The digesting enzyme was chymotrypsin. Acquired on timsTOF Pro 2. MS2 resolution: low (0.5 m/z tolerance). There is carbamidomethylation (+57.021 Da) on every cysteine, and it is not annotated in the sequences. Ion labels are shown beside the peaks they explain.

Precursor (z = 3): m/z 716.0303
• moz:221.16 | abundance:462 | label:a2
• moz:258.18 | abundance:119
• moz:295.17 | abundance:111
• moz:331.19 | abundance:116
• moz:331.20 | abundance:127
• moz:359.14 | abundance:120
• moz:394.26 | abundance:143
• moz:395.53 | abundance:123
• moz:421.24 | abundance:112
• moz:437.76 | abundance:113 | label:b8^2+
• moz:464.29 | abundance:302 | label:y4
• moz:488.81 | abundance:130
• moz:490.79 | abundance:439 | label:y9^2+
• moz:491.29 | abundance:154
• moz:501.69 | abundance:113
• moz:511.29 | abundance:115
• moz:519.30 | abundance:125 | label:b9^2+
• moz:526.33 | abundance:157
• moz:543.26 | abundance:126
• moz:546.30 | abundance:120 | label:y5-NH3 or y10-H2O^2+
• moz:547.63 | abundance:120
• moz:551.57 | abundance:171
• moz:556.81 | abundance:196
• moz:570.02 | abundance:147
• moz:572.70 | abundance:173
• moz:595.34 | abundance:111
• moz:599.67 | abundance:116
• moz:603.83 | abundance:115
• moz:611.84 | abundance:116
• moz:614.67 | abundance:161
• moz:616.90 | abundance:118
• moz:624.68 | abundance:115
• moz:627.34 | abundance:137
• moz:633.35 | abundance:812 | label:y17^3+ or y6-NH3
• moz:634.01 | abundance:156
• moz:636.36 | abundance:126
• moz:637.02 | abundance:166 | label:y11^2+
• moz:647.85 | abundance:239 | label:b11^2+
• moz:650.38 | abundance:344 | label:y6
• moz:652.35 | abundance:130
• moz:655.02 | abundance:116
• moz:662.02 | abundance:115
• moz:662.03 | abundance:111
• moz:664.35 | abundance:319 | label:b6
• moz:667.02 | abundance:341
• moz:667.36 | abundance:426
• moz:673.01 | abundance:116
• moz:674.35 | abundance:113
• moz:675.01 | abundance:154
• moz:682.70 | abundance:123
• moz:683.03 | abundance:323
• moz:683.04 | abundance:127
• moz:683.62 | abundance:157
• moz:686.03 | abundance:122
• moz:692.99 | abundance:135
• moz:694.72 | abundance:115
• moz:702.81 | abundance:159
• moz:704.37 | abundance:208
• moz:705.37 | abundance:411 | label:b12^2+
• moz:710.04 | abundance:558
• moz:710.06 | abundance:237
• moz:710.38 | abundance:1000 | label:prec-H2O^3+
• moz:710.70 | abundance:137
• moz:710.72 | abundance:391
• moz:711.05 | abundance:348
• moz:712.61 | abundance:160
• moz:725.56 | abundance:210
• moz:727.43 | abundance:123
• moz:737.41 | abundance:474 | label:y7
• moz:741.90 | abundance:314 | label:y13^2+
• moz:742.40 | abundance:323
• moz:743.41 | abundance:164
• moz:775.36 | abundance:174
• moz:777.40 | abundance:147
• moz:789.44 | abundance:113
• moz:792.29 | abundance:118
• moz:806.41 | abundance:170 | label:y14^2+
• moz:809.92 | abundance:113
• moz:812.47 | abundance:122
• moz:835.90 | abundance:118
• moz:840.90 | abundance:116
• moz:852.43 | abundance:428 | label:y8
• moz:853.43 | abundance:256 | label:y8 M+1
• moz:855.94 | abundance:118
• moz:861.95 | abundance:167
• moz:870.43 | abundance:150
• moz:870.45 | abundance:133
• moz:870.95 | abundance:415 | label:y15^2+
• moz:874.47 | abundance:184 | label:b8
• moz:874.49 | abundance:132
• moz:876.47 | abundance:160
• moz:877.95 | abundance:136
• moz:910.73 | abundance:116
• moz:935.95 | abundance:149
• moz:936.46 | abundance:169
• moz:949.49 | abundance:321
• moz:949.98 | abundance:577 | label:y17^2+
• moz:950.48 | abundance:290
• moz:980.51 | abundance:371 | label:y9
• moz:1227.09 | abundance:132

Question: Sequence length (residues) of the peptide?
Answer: 19 residues.

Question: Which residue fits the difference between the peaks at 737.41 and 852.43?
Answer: Measured gap 115.02 versus residue mass 115.03: a match to aspartate (D).

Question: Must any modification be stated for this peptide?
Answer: No, none to report.

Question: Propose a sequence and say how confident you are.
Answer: TFGTKEPLYEKDSSVAARF - confident

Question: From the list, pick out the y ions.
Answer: y4, y6, y7, y8, y9, y11, y13, y14, y15 and y17.

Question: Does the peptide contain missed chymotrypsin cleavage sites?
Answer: Yes: after F2, L8 and Y9 (3 in all).

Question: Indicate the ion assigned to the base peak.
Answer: The ion observed at m/z 710.38 is prec-H2O^3+. It represents the whole peptide after loss of water.